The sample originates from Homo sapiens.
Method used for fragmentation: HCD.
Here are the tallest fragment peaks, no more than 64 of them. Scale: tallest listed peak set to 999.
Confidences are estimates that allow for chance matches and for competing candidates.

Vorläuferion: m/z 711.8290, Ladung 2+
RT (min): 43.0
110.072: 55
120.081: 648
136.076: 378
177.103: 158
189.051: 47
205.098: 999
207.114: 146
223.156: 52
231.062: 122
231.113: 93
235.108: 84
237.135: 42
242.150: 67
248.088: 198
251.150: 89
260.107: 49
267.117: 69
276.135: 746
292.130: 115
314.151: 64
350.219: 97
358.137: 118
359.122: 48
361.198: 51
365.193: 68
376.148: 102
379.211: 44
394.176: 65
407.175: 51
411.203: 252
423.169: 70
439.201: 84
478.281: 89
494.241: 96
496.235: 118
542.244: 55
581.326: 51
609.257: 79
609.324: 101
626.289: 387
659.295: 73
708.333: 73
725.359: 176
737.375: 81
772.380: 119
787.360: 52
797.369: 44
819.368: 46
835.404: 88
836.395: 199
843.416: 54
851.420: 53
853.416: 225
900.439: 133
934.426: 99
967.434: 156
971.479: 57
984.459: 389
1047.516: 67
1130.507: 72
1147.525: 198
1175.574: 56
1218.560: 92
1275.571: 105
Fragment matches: imm(H) 110.072 | imm(F) 120.081 | imm(Y) 136.076 | a2 177.103 | b2 205.098 | AY-CO internal 207.114 | HI-CO internal 223.156 | y2-NH3 231.062 | AY internal 235.108 | VH internal 237.135 | IQ internal 242.150 | y2 248.088 | HI internal 251.150 | MQ internal 260.107 | b3 276.135 | GAY internal 292.130 | VHI internal 350.219 | y3-H2O 358.137 | y3-NH3 359.122 | QVH internal 365.193 | y3 376.148 | HIQ internal 379.211 | a4 411.203 | YMQ internal 423.169 | b4 439.201 | QVHI internal 478.281 | MQVH internal 496.235 | y5-NH3 609.257 | y5 626.289 | y6-NH3 708.333 | y6 725.359 | b7 797.369 | y7-H2O 835.404 | y7-NH3 836.395 | y7 853.416 | b8 934.426 | y8-NH3 967.434 | y8 984.459 | b9 1047.516 | y9-NH3 1130.507 | y9 1147.525 | b10 1175.574 | y10 1218.560 | y11 1275.571
Best match: FGAYMQVHIQND [99%]
Modifications: none
Molecular formula: C63H91N17O19S
Error: +2.6 ppm
Neutral mass: 1421.643 Da